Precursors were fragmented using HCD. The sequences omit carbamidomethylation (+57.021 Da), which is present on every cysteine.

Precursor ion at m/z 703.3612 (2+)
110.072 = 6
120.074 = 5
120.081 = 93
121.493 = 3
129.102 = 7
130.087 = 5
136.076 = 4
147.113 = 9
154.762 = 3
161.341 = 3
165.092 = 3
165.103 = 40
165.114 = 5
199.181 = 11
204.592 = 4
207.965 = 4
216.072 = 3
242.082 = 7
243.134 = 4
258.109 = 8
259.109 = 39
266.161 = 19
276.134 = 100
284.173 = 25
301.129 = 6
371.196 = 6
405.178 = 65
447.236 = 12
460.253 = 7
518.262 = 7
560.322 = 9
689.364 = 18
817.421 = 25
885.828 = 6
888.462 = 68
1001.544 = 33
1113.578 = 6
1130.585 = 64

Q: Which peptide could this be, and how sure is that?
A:
* FQEIAQELYHK (almost certain)

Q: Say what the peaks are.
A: 110.072: imm H, 120.081: imm F, 129.102: y(1)-H2O, 130.087: y(1)-NH3, 136.076: imm Y, 147.113: y(1), 243.134: internal EI, 258.109: internal QE, 259.109: b(2)-NH3, 266.161: y(2)-H2O, 276.134: b(2), 284.173: y(2), 301.129: internal YH, 371.196: internal QEI, 405.178: b(3), 447.236: y(3), 518.262: b(4), 560.322: y(4), 689.364: y(5), 817.421: y(6), 888.462: y(7), 1001.544: y(8), 1130.585: y(9)